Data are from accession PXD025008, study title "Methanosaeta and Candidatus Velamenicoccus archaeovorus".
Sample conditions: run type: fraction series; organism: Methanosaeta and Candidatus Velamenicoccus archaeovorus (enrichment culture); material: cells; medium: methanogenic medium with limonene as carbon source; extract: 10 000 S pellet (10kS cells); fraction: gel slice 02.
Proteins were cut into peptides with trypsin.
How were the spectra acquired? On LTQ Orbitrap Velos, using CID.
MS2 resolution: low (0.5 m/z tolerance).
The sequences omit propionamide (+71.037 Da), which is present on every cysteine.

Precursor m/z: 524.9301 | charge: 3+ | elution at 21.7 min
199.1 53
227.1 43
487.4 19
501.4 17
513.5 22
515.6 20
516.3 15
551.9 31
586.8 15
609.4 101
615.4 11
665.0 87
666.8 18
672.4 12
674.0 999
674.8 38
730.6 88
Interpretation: IIEDTAQAHGAQYR, 0.90
PTMs: none
Chemical formula: C67H105N21O23
Mass error: -0.5 ppm
Precursor neutral mass: 1571.768 Da
Stretches of unproven order: E3-D4, T5-R14
Annotation: a2 199.1; b2 227.1; y10(2+) 551.9; y11(2+) or b12-18(2+) 609.4; y12-18(2+) 665.0; y12(2+) 674.0; y13(2+) 730.6